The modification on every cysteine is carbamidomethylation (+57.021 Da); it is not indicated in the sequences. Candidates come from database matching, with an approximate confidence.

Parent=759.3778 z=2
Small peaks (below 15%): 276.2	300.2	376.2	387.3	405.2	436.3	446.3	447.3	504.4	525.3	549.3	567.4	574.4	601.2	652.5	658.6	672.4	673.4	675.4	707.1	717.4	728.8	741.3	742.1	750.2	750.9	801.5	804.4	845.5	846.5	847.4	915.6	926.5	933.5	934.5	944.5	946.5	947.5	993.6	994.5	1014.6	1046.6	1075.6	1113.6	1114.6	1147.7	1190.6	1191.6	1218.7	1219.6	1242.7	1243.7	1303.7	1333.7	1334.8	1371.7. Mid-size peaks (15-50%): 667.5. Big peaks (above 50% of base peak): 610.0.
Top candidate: ALDPQFENVVEEK (confidence 99%)
PTMs: none
Calculated monoisotopic mass: 1516.7409 Da
Precursor error: +0.1 ppm
Cleavages seen: 9 of 12
Taxon: Eubacterium limosum
Precursor neutral mass: 1516.741 Da
Peak identities:
276.2 y2
405.2 y3
504.4 y4
717.4 y6
846.5 y7
993.6 y8
1218.7 y10
610.0 y10++
1333.7 y11
667.5 y11++
300.2 b3
672.4 b6
801.5 b7
1014.6 b9
1113.6 b10
1242.7 b11
1371.7 b12
387.3 y3-H2O
750.2 prec-H2O++
847.4 y7 M+1
994.5 y8 M+1
1114.6 b10 M+1
1219.6 y10 M+1
1243.7 b11 M+1
1334.8 y11 M+1

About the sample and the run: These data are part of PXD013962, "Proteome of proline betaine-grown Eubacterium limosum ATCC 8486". The sample comes from Eubacterium limosum. Recorded for this sample: strain: ATCC 8486; material: cells; medium: defined medium with 50 mM proline betaine; treatment: growth substrate proline betaine. The proteins had been digested by trypsin. MS used: Orbitrap Fusion. Low-resolution MS/MS; allow 0.5 m/z on fragment masses.